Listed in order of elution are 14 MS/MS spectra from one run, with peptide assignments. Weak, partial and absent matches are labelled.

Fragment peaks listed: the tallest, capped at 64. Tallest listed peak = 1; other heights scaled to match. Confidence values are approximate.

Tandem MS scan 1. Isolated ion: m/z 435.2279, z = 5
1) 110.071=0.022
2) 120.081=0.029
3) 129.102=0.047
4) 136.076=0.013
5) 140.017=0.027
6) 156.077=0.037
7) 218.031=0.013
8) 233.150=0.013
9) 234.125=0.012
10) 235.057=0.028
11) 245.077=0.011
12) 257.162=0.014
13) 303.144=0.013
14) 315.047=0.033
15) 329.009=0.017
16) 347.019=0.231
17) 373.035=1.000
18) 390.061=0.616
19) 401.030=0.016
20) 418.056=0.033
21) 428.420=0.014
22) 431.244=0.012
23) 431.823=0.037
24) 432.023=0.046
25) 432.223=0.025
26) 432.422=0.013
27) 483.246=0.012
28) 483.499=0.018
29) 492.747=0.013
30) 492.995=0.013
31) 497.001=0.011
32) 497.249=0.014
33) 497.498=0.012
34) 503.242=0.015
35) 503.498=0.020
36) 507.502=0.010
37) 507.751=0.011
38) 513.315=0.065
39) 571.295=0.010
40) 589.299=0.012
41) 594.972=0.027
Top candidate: KNFAELARRGYYNGTKFH (strong)
Ions assigned:
y1 156.077
y2 303.144
y3 431.244
y5 589.299
y14 3+ 571.295
y15 3+ 594.972
p-NH3 5+ 431.823
Imm-H 110.071
Imm-F 120.081
Imm-Y 136.076
p-NH3 5+ iso1 432.023
p-NH3 5+ iso2 432.223
p-NH3 5+ iso3 432.422

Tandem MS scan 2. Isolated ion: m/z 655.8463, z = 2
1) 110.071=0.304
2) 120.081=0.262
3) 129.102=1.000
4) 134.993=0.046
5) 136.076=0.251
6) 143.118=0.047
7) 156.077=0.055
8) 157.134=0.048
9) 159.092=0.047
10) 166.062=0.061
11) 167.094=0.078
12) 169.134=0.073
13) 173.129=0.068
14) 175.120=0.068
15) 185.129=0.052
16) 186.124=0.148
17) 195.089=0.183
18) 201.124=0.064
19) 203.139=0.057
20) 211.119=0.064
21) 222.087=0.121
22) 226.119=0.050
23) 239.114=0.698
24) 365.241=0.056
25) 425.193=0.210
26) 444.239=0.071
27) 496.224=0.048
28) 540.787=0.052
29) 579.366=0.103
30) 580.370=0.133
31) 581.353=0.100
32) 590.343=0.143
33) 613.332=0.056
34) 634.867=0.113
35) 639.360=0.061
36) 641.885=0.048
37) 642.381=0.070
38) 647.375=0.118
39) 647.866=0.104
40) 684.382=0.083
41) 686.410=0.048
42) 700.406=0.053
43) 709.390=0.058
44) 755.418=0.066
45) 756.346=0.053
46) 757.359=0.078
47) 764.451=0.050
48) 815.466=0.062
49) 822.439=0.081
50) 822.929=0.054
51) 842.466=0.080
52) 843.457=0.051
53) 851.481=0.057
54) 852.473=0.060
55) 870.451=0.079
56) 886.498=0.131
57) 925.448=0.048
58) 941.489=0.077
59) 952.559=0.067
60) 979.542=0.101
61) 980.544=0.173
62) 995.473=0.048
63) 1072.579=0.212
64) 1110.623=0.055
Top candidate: THWAEGGKGALAL (very strong)
Ions assigned:
y2 203.139
y9 815.466
y10 886.498
y11 1072.579
b2 239.114
b3 425.193
b4 496.224
b10 995.473
y2-H2O 185.129
a2 211.119
Imm-H 110.071
Imm-W 159.092

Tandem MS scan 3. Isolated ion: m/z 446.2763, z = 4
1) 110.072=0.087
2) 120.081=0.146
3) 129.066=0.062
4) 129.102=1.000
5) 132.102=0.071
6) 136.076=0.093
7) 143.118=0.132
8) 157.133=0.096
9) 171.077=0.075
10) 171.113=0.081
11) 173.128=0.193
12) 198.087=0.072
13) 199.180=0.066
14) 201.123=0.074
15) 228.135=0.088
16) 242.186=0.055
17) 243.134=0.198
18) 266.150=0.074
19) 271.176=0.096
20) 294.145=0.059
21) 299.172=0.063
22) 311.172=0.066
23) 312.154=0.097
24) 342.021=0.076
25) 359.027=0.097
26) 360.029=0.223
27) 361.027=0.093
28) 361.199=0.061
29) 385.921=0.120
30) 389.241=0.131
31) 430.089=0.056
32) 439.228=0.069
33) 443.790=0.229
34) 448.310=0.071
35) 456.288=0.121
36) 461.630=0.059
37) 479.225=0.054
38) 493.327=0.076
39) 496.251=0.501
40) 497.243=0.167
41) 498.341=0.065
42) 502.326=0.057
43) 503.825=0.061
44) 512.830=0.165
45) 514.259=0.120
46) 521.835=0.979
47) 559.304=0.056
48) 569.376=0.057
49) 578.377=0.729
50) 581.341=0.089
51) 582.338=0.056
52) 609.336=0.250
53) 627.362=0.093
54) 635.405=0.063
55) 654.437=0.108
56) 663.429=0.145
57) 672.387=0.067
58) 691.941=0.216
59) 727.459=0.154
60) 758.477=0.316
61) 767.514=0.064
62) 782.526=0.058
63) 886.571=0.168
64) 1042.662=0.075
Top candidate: QSLAGGIIGVKGAKIKEL (very strong)
Ions assigned:
y1 132.102
y3 389.241
y4 502.326
y7 758.477
y8 886.571
y8 2+ 443.790
y9 2+ 493.327
y10 1042.662
y10 2+ 521.835
y11 2+ 578.377
y11 3+ 385.921
y13 2+ 663.429
y14 2+ 691.941
y14 3+ 461.630
y15 2+ 727.459
b6 514.259
y2-H2O 243.134
y10-H2O 2+ 512.830
y11-H2O 2+ 569.376
b2-H2O 198.087
b3-H2O 311.172
b3-NH3 312.154
b5-H2O 439.228
b6-H2O 496.251
b7-H2O 609.336
internal AG 129.066
internal GI-CO 143.118
internal GI 171.113
internal SL-CO 173.128
internal SL 201.123
internal GGI 228.135
internal KI 242.186
internal LAGG 299.172

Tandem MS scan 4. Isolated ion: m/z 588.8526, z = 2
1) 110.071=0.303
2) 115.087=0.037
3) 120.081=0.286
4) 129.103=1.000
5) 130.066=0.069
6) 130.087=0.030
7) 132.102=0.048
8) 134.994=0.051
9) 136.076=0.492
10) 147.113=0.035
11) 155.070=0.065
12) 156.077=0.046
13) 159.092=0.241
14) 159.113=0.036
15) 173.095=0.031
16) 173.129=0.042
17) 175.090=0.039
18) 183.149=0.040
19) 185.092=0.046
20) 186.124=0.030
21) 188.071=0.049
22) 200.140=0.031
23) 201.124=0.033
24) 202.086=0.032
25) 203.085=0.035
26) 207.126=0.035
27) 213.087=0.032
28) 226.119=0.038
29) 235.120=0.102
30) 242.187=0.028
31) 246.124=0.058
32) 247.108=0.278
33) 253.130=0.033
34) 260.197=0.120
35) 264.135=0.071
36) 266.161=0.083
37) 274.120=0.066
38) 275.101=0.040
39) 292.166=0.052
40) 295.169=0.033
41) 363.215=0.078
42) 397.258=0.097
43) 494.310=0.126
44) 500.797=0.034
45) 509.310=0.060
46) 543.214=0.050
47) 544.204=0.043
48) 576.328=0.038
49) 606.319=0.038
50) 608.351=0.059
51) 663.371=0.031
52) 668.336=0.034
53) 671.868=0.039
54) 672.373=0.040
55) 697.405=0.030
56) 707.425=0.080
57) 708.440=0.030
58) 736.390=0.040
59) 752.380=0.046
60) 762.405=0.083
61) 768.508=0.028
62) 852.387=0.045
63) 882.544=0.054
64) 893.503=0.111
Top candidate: KALKVLDNYL (strong)
Ions assigned:
y1 132.102
y2 295.169
y6 736.390
b2 200.140
b8 882.544
Imm-Y 136.076

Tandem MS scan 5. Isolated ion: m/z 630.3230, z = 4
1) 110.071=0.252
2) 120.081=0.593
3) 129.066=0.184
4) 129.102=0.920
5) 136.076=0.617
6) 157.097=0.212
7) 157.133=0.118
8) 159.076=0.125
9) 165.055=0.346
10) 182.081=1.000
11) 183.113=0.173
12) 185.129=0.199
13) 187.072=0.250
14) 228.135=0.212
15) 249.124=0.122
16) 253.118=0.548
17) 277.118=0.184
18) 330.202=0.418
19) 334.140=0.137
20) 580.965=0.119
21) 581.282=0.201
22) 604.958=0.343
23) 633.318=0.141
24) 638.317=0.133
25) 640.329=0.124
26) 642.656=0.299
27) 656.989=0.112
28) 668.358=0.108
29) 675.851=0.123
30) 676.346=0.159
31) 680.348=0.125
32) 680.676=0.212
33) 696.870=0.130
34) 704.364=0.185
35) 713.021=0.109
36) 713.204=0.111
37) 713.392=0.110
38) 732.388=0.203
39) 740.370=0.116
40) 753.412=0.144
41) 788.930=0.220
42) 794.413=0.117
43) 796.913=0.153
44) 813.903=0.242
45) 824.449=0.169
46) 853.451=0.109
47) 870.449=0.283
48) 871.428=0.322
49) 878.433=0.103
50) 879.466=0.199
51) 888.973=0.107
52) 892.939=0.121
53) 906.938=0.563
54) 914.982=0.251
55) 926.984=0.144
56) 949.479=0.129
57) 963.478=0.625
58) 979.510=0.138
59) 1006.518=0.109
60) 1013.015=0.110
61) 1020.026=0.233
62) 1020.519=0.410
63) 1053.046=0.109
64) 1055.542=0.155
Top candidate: AGVGEFEAGISKNGQTREHALLAY (strong)
Ions assigned:
y1 182.081
y2 253.118
y14 2+ 794.413
y16 2+ 879.466
y17 2+ 914.982
y18 2+ 979.510
y19 2+ 1053.046
b2 129.066
b3 228.135
b19 3+ 656.989
internal GEF 334.140
Imm-H 110.071
Imm-F 120.081
Imm-Y 136.076

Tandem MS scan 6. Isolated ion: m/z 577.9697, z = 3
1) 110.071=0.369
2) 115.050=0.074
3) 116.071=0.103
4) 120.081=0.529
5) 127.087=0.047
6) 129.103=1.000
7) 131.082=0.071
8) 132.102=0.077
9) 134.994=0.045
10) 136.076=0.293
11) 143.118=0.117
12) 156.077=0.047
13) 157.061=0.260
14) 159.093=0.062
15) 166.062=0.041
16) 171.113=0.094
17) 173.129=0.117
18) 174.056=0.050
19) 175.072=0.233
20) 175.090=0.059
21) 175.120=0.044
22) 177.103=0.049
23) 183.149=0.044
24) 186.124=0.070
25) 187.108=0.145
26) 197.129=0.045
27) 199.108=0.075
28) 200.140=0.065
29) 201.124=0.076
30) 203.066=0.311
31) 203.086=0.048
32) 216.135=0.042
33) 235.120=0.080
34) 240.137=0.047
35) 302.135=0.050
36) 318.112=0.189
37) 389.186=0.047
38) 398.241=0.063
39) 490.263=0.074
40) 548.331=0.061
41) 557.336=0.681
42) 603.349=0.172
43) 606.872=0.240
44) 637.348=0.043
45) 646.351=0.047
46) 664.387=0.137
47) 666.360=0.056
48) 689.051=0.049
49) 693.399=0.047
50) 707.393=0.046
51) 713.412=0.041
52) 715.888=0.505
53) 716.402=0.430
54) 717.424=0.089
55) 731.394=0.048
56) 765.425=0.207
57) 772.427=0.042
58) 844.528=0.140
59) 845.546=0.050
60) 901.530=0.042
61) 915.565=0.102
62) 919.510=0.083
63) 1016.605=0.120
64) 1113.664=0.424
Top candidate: SDVCDVPTAKIISREV (very strong)
Ions assigned:
y4 490.263
y5 603.349
y7 844.528
y8 915.565
y9 1016.605
y10 1113.664
y10 2+ 557.336
y11 2+ 606.872
y12 2+ 664.387
y13 2+ 715.888
y14 2+ 765.425
b2 203.066
b3 302.135
y10-H2O 2+ 548.331
a2 175.072
internal DVC 318.112
internal PTAK 398.241

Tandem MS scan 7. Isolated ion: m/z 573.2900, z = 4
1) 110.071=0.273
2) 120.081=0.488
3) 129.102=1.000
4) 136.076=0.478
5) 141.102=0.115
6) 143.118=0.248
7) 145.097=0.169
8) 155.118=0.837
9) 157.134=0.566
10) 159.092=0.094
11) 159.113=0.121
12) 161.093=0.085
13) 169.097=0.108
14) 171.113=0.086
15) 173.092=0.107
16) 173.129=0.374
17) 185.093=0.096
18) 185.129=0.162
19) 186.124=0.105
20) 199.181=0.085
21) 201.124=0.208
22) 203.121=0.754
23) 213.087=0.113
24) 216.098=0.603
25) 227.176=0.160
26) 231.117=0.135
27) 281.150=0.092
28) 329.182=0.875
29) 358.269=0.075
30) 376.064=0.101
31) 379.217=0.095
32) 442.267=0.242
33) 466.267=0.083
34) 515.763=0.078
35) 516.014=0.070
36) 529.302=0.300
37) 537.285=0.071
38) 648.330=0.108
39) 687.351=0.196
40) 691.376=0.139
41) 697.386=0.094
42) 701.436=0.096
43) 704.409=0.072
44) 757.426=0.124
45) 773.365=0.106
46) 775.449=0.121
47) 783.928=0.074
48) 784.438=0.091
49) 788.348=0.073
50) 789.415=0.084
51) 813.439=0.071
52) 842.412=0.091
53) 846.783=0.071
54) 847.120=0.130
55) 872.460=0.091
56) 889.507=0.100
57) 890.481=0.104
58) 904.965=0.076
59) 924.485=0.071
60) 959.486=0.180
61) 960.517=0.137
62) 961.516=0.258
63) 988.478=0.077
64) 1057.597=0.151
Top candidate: VMPDGQFKDISLSDYKGKYV (strong)
Ions assigned:
y2 281.150
y4 466.267
y6 757.426
y6 2+ 379.217
y7 872.460
y8 959.486
y16 2+ 924.485
y18 3+ 687.351
y18 4+ 515.763
b2 231.117
a2 203.121
Imm-F 120.081
Imm-Y 136.076
y18 4+ iso1 516.014

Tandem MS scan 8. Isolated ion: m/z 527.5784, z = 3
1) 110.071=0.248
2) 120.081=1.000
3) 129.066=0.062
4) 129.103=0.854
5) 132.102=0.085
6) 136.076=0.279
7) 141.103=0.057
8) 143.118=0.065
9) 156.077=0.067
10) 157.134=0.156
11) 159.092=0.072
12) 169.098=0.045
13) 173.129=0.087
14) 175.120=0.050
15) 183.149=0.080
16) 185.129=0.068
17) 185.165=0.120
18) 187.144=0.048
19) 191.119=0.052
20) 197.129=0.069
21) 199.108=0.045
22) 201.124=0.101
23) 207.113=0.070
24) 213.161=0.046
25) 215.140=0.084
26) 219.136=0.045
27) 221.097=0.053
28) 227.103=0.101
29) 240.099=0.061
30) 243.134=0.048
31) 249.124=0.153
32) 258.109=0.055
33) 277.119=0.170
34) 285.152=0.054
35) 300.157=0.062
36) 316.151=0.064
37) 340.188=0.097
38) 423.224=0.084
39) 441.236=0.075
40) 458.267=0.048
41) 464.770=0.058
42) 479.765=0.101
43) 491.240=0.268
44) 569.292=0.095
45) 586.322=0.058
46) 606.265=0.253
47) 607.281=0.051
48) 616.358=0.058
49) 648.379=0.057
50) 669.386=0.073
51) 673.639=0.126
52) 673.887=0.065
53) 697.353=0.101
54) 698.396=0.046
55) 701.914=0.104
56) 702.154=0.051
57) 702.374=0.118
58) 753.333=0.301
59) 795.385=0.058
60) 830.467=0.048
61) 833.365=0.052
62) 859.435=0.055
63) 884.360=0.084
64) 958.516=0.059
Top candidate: PELTQQMFDARNM (very strong)
Ions assigned:
y4 491.240
y5 606.265
y6 753.333
b2 227.103
b3 340.188
b4 441.236
b5 569.292
b6 697.353
b4-H2O 423.224
a2 199.108
Imm-F 120.081

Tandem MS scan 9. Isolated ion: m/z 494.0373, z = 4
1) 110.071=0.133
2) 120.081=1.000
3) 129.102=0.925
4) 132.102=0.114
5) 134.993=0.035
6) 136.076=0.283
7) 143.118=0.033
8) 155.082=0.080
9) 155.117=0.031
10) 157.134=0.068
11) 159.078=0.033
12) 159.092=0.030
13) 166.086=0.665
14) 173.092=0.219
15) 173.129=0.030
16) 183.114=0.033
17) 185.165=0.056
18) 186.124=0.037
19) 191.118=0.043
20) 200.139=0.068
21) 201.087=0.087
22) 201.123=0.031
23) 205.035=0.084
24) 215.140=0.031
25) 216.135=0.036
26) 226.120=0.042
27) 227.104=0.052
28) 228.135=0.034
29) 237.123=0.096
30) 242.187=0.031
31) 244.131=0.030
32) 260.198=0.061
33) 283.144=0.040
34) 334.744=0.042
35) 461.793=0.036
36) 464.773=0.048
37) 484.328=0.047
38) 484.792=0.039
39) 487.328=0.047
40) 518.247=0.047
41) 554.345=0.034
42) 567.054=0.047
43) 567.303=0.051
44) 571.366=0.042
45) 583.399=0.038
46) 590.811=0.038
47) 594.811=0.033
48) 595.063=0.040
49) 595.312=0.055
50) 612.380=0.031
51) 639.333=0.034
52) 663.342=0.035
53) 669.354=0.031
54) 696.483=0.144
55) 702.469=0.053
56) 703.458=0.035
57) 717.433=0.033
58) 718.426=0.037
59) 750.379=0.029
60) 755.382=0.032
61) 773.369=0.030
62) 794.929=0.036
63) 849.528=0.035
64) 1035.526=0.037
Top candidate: KAVGKVIPELNGKLTGMAF (weak); KAVGKVLPELNGKLTGMAF (weak)
Leucine and isoleucine cannot be told apart here.
Ions assigned (first sequence):
y1 166.086
y2 237.123
y11 2+ 590.811
y12 2+ 639.333
b2 200.139
b5 484.328
b6 583.399
b7 696.483
b9 2+ 461.793
y7-NH3 750.379
b2-NH3 183.114
internal AVG 228.135
Imm-F 120.081

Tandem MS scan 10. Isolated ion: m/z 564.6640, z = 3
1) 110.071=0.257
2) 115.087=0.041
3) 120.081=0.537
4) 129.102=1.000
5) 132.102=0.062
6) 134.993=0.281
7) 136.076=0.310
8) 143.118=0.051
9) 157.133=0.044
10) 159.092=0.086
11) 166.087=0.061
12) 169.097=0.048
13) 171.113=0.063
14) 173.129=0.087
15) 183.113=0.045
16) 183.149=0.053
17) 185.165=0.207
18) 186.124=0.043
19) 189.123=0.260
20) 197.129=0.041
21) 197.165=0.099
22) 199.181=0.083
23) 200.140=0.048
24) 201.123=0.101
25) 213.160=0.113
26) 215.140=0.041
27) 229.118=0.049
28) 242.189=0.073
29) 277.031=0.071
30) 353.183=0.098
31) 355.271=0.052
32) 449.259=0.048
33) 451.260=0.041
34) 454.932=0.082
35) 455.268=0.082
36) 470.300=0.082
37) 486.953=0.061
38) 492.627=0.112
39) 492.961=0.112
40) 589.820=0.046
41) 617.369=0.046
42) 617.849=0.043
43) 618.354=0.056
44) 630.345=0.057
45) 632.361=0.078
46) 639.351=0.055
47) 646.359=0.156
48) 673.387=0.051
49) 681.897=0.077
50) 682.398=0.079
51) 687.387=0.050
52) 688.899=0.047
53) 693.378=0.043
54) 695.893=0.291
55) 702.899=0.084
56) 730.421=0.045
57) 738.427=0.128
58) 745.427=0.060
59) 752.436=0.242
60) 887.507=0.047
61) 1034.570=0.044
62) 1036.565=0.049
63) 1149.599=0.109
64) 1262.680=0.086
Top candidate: KLLDFCKSKDIVLVA (very strong)
Ions assigned:
y2 189.123
b2 242.189
b3 355.271
b4 470.300
b5 617.369
b10 2+ 589.820
b11 2+ 646.359
b12 2+ 695.893
b13 2+ 752.436
y2-H2O 171.113
b12-NH3 2+ 687.387
Imm-F 120.081

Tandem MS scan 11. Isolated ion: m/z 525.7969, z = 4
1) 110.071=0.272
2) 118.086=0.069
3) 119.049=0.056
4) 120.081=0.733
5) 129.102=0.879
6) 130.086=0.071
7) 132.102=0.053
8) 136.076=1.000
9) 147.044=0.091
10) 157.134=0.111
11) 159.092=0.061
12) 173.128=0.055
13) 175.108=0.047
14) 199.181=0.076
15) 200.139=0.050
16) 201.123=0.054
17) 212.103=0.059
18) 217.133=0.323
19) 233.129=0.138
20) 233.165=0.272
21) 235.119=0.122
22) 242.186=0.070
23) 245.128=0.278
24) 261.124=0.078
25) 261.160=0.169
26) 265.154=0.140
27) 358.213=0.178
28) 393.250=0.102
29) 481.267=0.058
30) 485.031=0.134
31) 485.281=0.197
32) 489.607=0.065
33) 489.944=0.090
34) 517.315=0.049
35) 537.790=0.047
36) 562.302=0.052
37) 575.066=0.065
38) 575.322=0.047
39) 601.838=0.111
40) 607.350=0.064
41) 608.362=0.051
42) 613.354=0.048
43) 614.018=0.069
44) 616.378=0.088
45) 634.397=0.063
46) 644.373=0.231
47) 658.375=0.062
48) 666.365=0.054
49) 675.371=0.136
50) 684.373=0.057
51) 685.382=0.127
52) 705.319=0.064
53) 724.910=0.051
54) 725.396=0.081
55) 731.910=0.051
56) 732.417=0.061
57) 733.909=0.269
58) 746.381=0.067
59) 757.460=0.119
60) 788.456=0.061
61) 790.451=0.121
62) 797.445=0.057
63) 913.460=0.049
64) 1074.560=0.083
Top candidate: YPFILPHQQVDKGAIKFV (strong)
Ions assigned:
y1 118.086
y2 265.154
y3 393.250
y6 634.397
y12 2+ 685.382
y13 2+ 733.909
y14 2+ 790.451
y16 3+ 614.018
y17 4+ 485.031
b2 261.124
y13-H2O 2+ 724.910
y13-NH3 2+ 725.396
a2 233.129
internal PFI 358.213
Imm-H 110.071
Imm-F 120.081
Imm-Y 136.076
y17 4+ iso1 485.281

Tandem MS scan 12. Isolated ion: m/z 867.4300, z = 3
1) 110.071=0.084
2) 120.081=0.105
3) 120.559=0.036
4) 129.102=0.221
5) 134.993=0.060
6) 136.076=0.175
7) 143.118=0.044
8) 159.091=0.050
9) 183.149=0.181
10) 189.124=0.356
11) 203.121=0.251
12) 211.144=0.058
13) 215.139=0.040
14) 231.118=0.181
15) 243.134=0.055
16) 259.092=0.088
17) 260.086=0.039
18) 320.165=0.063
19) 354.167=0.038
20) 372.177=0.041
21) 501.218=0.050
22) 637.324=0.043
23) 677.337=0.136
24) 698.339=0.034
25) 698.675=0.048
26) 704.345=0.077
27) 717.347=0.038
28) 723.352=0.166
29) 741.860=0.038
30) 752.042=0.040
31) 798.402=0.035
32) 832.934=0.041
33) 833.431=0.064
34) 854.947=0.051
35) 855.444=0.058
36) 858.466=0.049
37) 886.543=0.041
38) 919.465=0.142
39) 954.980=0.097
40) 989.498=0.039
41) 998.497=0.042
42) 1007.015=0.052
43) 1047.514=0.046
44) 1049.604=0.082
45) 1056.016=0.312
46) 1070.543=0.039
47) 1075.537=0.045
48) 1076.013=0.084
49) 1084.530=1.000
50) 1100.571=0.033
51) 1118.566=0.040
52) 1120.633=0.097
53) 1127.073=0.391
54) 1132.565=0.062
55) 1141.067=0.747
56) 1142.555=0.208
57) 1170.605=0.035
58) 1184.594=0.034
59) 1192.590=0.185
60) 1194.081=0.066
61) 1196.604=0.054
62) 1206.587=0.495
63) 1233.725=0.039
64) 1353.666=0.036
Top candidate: IENHEGVRRFDEILEASDGIMVA (very strong)
Ions assigned:
y2 189.124
y3 320.165
y11 1118.566
y18 2+ 989.498
b2 243.134
b11 1353.666
b11 2+ 677.337
b12 2+ 741.860
b13 2+ 798.402
b14 2+ 854.947
b15 2+ 919.465
b16 2+ 954.980
b17 2+ 998.497
b18 2+ 1056.016
b19 2+ 1084.530
b20 2+ 1141.067
b21 2+ 1206.587
y11-H2O 1100.571
b19-NH3 2+ 1076.013
b20-NH3 2+ 1132.565
a2 215.139
internal MV-CO 203.121
internal MV 231.118
internal SDG 260.086
Imm-H 110.071
Imm-F 120.081
b14 2+ iso1 855.444
Apparently also in the isolation window: EEIELAYEQVAKALK/2 at m/z 867.47, with b2 259.092, b3 372.177, b4 501.218, y8 886.543, y9 1049.604, y10 1120.633, y11 1233.725

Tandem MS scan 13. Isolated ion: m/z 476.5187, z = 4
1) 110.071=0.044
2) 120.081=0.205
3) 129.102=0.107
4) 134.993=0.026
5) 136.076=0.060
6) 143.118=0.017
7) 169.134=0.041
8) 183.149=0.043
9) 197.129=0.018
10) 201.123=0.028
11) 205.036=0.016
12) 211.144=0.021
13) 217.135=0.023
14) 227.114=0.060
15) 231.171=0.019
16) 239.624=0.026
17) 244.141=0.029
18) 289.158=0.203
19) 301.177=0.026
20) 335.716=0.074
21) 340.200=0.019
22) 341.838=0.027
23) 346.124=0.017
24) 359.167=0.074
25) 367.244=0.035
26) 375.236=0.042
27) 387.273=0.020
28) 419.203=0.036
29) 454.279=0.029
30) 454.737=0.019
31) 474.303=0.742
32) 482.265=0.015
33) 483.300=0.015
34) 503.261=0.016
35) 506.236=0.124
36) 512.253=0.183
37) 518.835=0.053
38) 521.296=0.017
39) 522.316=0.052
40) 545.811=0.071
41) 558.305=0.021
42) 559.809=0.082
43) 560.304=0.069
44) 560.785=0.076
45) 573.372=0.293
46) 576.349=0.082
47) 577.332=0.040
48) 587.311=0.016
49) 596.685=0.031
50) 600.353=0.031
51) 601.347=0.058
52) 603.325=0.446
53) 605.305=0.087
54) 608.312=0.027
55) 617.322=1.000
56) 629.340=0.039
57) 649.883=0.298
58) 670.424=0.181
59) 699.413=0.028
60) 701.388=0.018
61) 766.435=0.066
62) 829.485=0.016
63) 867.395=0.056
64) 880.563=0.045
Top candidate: DSRFVFDRPLPVSRLV (very strong)
Ions assigned:
y2 231.171
y3 387.273
y4 474.303
y5 573.372
y6 670.424
y6 2+ 335.716
y8 880.563
y9 2+ 518.835
y10 2+ 576.349
y11 2+ 649.883
y12 2+ 699.413
y15 3+ 596.685
b3 359.167
b4 506.236
b5 605.305
b7 867.395
b8 2+ 512.253
b8 3+ 341.838
b9 2+ 560.785
b10 2+ 617.322
b14 3+ 558.305
b10-H2O 2+ 608.312
internal PV-CO 169.134
internal PL-CO 183.149
internal PV 197.129
internal PL 211.144
internal SR 244.141
internal RPL 367.244
internal FDR 419.203
Imm-F 120.081

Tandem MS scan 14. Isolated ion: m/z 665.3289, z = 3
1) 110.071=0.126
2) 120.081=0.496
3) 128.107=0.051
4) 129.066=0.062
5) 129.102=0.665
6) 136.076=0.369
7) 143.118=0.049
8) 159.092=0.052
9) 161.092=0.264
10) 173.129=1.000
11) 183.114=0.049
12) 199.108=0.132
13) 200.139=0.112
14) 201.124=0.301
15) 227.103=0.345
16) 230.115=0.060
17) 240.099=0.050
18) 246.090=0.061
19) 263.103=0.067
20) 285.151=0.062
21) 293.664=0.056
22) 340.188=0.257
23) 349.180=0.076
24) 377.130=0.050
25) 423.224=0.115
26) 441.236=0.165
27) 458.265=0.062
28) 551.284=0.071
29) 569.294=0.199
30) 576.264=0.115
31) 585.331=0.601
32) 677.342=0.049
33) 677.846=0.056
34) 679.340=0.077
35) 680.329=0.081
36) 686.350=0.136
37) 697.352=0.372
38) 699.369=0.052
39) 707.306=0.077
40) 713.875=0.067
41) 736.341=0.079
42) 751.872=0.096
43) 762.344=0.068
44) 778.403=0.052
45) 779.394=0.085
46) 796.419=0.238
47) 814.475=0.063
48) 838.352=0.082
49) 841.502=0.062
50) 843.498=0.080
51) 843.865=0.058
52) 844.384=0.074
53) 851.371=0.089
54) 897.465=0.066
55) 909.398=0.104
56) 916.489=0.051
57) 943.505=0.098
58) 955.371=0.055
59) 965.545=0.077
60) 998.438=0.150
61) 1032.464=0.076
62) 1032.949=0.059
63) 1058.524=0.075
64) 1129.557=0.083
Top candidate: TVPELTQQVFDAKNMMAA (strong)
Ions assigned:
y2 161.092
y7 736.341
y8 851.371
y9 998.438
b2 201.124
b8 897.465
b2-H2O 183.114
a2 173.129
internal PEL 340.188
internal NMM 377.130
internal PELT 441.236
internal PELTQ 569.294
internal PELTQQ 697.352
Imm-F 120.081

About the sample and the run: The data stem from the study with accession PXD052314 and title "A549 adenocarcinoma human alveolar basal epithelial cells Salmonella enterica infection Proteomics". Species listed for the study: Escherichia coli and Homo sapiens. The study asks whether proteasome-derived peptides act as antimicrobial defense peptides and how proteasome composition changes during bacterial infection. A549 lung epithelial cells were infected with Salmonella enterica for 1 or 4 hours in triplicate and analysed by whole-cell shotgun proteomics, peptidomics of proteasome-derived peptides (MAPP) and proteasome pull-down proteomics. Data were acquired on peptides that had not been treated with a protease. MS/MS on Orbitrap Exploris 480, fragmentation by HCD.